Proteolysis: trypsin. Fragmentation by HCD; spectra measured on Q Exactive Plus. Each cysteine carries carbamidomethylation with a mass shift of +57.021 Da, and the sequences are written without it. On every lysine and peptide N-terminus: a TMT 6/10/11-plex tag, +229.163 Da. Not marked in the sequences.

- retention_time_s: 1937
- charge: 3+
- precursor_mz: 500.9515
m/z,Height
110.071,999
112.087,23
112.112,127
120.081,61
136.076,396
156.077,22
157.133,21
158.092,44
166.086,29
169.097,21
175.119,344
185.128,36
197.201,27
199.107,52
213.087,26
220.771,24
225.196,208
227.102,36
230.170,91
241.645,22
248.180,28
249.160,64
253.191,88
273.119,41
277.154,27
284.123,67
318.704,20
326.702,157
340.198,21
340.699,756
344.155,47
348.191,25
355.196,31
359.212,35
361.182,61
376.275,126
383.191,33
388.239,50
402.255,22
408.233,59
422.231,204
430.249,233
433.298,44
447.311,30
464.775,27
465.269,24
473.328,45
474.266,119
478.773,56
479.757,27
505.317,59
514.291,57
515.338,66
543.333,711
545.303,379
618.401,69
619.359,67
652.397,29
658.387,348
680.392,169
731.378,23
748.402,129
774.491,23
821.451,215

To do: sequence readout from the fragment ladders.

The precursor at m/z 500.9515, charge 3+, has a neutral mass of 1499.833 Da.

The y series goes from the C-terminus, and its starting value is water plus a proton (19.018):
y1 175.119: +156.101 = R
y? 361.182: +186.063 = a gap that fits W, or A + D, or E + G (order open)
y? 474.266: +113.084 = L/I
y? 545.303: +71.037 = A
y? 658.387: +113.084 = L/I
y? 821.451: +163.064 = Y
From the end of the y ladder to the whole peptide (MH+): 679.39 = an unread stretch

The b-ion series, read from the N-terminus, with a start of 1.007 (one proton):
b1 359.212: +358.205 = E with the terminal +229.16
b2 430.249: +71.037 = A
b3 543.333: +113.084 = L/I
b4 680.392: +137.059 = H

From these steps alone: EALHYLAL[186.063]R. I and L are not distinguished.

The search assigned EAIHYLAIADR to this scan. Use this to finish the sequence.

186.063: AD, 186.064 by calculation
The peptide's calculated mass is 1499.830 Da.

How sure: high, 99%
Peak assignments: Imm-H (110.07), Imm-R-NH3 (112.09), Imm-Y (136.08), internal AI-CO (157.13), y1-NH3 (158.09), y1 (175.12), internal AI (185.13), intact tag (230.17), internal YL-CO (249.16), y2-NH3 (273.12), internal YL (277.15), b4^2 (340.70), y3-NH3 (344.16), internal YLA (348.19), b1 (359.21), y3 (361.18), a2 (402.26), b5^2 (422.23), b2 (430.25), y4 (474.27), b6^2 (478.77), y8^2 (479.76), b7^2 (514.29), a3 (515.34), b3 (543.33), y5 (545.30), a4 (652.40), y6 (658.39), b4 (680.39), y7 (821.45)